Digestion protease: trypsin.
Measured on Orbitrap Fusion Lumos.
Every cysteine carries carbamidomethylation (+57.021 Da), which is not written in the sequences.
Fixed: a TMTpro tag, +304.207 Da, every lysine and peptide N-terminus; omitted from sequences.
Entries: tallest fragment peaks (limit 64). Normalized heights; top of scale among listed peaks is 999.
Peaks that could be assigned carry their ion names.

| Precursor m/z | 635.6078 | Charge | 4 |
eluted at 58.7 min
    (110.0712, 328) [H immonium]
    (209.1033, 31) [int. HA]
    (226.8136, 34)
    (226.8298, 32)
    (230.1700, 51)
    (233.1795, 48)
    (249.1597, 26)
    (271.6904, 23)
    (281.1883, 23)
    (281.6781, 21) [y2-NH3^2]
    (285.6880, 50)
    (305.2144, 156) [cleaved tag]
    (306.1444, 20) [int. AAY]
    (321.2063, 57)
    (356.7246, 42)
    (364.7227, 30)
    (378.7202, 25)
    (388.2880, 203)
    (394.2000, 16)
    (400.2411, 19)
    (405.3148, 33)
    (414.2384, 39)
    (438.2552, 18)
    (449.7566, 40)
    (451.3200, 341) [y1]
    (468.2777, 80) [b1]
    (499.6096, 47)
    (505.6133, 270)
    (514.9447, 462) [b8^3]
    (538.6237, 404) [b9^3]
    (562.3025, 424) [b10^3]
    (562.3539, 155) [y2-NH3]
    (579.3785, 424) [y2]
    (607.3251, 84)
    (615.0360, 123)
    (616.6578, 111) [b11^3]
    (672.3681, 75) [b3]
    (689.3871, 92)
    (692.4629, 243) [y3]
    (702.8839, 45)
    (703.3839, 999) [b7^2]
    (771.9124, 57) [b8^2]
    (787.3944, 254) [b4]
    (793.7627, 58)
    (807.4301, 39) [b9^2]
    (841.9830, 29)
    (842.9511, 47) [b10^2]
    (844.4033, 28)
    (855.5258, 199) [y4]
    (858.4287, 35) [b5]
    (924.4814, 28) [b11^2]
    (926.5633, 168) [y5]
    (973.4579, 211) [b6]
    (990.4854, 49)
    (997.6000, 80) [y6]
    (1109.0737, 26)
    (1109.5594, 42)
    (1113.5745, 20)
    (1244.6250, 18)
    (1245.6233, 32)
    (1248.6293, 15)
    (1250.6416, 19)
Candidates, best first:
1. YGFDADKHAAYIQK (99%)
Modifications: only the fixed ones
Calculated mass: 2538.4052 Da
Matched intensity: 75%
Order not shown by the fragments: G2-F3